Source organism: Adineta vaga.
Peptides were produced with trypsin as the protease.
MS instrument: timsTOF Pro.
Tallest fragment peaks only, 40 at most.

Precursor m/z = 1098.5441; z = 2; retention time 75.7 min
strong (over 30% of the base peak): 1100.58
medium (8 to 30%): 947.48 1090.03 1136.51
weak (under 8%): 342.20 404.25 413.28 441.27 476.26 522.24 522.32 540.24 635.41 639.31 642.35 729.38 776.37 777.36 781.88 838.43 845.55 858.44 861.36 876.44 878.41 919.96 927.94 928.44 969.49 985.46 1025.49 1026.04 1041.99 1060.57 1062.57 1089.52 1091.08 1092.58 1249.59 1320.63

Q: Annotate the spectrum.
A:
| m/z | ion |
|---|---|
| 404.25 | y3 |
| 777.36 | y6 |
| 1136.51 | y9 |
| 1249.59 | y10 |
| 1320.63 | y11 |
| 878.41 | y15^2 |
| 927.94 | y16^2 |
| 985.46 | y17^2 |
| 1041.99 | y18^2 |
| 342.20 | b3 |
| 441.27 | b4 |
| 642.35 | b6 |
| 729.38 | b7 |
| 876.44 | b8 |
| 947.48 | b9 |
| 1060.57 | b10 |
| 1025.49 | b18^2 |
| 858.44 | b8-H2O |
| 413.28 | a4 |
| 1089.52 | prec-H2O^2 |
| 1090.03 | prec-NH3^2 |
| 928.44 | y16^2 13C |

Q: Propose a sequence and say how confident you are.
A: ILDVSNSFALPFDEEDKEK
Estimated confidence: near certain
Likely co-fragmented peptide: HDSSIVHQETFAPILYVLK (2+), giving y4 522.32, b5 540.24, y5 635.41, b6 639.31, b7 776.37, y7 845.55